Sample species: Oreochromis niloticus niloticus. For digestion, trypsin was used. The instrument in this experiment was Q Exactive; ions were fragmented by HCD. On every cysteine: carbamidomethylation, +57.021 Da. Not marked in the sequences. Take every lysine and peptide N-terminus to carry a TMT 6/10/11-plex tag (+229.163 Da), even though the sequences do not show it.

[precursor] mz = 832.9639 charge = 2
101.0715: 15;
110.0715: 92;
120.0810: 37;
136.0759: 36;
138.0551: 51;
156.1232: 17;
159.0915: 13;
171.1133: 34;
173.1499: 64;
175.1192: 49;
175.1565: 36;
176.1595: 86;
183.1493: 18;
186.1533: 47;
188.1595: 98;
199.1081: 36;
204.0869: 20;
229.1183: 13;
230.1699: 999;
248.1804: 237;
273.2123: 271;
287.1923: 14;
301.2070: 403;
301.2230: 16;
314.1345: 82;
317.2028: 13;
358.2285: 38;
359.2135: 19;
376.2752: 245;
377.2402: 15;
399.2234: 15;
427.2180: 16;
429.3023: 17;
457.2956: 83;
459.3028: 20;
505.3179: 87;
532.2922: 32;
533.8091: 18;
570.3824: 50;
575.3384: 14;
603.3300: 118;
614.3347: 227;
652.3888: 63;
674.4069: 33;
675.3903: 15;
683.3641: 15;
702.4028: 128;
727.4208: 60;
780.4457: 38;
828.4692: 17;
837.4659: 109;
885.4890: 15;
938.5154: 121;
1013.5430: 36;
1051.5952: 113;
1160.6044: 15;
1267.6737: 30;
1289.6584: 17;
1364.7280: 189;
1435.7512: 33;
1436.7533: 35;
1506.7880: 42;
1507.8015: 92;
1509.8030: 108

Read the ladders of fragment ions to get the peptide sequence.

From precursor m/z 832.9639 and charge 2+, the neutral mass comes to 1663.913 Da.

y ladder from the C-terminus, baseline water + proton = 19.018:
y1 376.2752: +357.2574 = K(+229.16)
y2 505.3179: +129.0427 = E
y3 652.3888: +147.0709 = F
y4 780.4457: +128.0569 = Q
y5 837.4659: +57.0202 = G
y6 938.5154: +101.0495 = T
y7 1051.5952: +113.0798 = L/I
y9 1267.6737: +216.0785 = maybe D + T, or E + S; order not shown
y10 1364.7280: +97.0543 = P
From the last y ion to the intact peptide (MH+): 300.19 = A with the terminal +229.16

b ladder, starting at 1.007 for a proton, read from the N-terminus:
b1 301.2070: +300.1997 = A with the terminal +229.16
b? 614.3347: +313.1277 = a gap, left open
b? 727.4208: +113.0861 = L/I
b? 828.4692: +101.0484 = T
b? 885.4890: +57.0198 = G
b? 1013.5430: +128.0540 = Q
b? 1160.6044: +147.0614 = F
b? 1289.6584: +129.0540 = E
What is left from the last b ion to MH+ less water: 357.25 = K(+229.16)

These singly charged ions give only part of the sequence: AP{216.0785}LTGQFEK. Each L may be isoleucine.

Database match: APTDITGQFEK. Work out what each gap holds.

216.0785: TD, 216.075 by calculation
Peptide mass: 1663.919 Da (calculated).

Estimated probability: 0.99
Assigned peaks: y1 +K = 376.2752, y2 +E = 505.3179, y3 +F = 652.3888, y4 +Q = 780.4457, y5 +G = 837.4659, y6 +T = 938.5154, y7 +I = 1051.5952, y9 +TD = 1267.6737, y10 +P = 1364.7280, b1 +A = 301.2070, b4 +PTD = 614.3347, b5 +I = 727.4208, b6 +T = 828.4692, b7 +G = 885.4890, b8 +Q = 1013.5430, b9 +F = 1160.6044, b10 +E = 1289.6584, a1 = 273.2123, int(PT-CO) = 171.1133, int(PT) = 199.1081, int(DI) = 229.1183, int(PTD) = 314.1345, int(PTDI) = 427.2180, immonium Q = 101.0715, immonium F = 120.0810, intact tag = 230.1699